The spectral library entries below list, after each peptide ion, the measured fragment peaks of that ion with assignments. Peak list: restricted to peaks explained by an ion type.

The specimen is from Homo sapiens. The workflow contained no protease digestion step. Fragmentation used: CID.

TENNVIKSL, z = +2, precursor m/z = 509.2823
203.101 10 a_2
219.133 76 y_2
231.097 30 b_2
347.227 100 y_3
434.726 14 b_8-H2O++
443.734 12 b_8++
460.313 92 y_4
541.224 33 b_5-NH3
558.251 77 b_5
559.380 12 y_5
653.325 33 b_6-H2O
654.310 48 b_6-NH3
671.335 77 b_6
673.425 13 y_6
787.465 99 y_7
799.432 47 b_7
886.460 19 b_8
How sure: 0.99

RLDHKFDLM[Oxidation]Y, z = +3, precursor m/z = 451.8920
136.075 1 imm(Y)
182.081 15 y_1
261.641 1 b_4++
325.689 4 b_5++
329.116 3 y_2
385.218 11 b_3
430.558 30 precursor-CH4SO+++
485.227 7 y_7++
513.279 8 b_8++
577.790 9 b_9-H2O++
586.796 100 b_9++
How sure: 0.99

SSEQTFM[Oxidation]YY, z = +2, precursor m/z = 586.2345
182.080 17 y_1
345.143 82 y_2
432.171 42 b_4
492.178 100 y_3
515.209 16 b_5-H2O
533.219 57 b_5
554.229 7 precursor-CH4SO++
639.247 74 y_4
662.278 16 b_6-H2O
680.286 69 b_6
740.292 54 y_5
809.312 25 b_7-H2O
827.323 60 b_7
868.356 7 y_6
972.377 22 b_8-H2O
990.386 82 b_8
How sure: 0.99

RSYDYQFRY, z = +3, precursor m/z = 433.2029
136.075 15 imm(Y)
243.128 2 y_3++
292.128 6 internal YQ
298.642 1 y_4-NH3++
307.157 20 y_4++
338.182 8 y_2
343.149 15 b_5++
380.174 5 y_5-NH3++
388.688 5 y_5++
398.173 28 b_6-H2O++
407.178 57 b_6++
480.713 5 b_7++
485.249 100 y_3
522.229 53 b_4
558.764 10 b_8++
596.280 12 y_4-NH3
613.308 34 y_4
685.292 35 b_5
813.347 4 b_6
How sure: 0.99